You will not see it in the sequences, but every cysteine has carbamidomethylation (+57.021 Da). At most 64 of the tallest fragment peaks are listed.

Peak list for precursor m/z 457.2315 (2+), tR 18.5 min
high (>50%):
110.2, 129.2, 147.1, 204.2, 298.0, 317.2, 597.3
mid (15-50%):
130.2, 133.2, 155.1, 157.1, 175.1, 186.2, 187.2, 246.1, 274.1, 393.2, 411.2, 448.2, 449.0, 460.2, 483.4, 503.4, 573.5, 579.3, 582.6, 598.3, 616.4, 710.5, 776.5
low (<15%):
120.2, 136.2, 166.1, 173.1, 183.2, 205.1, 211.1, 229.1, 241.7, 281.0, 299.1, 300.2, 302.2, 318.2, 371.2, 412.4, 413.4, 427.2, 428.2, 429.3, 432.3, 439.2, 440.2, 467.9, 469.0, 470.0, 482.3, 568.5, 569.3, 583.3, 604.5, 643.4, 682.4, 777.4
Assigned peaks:
y1+ +K: 147.1
y2+ +G: 204.2
y3+ +I: 317.2
y4+ +D: 432.3
y5+ +A: 503.4
y6+ +I: 616.4
y7+ +C: 776.5
b2+ +HC: 298.0
b3+ +I: 411.2
b4+ +A: 482.3
b5+ +D: 597.3
y1-H2O+: 129.2
y2-H2O+: 186.2
b3-H2O+: 393.2
b5-H2O+: 579.3
precursor-H2O++: 448.2
b3+ iso1: 412.4
b5+ iso1: 598.3
y7+ iso1: 777.4
ID: HCIADIGK - 99%
Chemical formula: C38H64N12O12S
Monoisotopic mass: 912.4487 Da
Precursor error: -0.3 ppm
Cleavages seen: 7 of 7
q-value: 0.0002
Residues the ladder does not order: none

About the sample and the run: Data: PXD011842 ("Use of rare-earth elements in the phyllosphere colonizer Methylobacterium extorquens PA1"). Organism(s): Methylorubrum extorquens PA1. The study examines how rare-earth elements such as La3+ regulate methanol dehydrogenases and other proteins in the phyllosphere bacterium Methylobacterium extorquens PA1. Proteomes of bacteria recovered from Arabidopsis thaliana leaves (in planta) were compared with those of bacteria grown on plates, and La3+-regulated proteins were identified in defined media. The sample: strain: PA1; material: bacterial cells. Proteins were cut into peptides with trypsin. The mass spectrometer used was Orbitrap Fusion, with HCD as the fragmentation method. Fragments were measured at unit resolution, so match them within 0.5 m/z.